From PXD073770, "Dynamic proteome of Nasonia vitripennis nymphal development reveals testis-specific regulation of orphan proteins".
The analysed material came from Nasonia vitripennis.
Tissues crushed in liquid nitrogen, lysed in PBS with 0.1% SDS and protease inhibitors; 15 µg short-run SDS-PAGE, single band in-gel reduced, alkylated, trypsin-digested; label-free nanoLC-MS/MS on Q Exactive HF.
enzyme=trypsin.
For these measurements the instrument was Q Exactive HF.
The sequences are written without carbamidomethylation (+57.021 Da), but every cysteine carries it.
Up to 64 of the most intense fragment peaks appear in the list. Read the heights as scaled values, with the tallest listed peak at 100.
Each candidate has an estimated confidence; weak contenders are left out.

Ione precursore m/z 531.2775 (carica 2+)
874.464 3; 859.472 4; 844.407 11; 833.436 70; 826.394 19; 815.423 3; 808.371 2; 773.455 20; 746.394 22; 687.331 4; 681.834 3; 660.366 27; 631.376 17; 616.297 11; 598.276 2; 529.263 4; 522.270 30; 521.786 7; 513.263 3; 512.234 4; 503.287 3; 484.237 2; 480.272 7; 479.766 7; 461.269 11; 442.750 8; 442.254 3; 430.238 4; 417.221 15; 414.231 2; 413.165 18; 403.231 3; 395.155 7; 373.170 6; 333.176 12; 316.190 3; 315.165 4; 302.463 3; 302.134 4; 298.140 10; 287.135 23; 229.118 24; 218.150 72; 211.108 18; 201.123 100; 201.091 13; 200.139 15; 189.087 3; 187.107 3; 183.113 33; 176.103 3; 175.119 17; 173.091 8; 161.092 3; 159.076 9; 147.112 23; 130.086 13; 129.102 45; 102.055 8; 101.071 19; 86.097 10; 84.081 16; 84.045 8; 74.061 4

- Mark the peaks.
  147.112	y1 +K
218.150	y2 +A
333.176	y3 +D
461.269	y4 +K
631.376	y6 +VA
316.190	y6(2+)
833.436	y8 +SD
417.221	y8(2+)
229.118	b2 +EV
844.407	b8
129.102	y1-18
130.086	y1-17
200.139	y2-18
315.165	y3-18
815.423	y8-18
211.108	b2-18
298.140	b3-18
413.165	b4-18
512.234	b5-18
826.394	b8-18
102.055	a1
201.123	a2
522.270	prec-18(2+)
187.107	int. VS
302.134	int. VSD
373.170	int. SDVA
414.231	int. DVAK
84.045	imm. E-18
84.081	imm. K-17

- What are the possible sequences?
  EVSDVAKDAK
Match confidence: high

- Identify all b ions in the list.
  b2 and b8.

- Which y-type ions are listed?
  y1, y2, y3, y4, y6 and y8.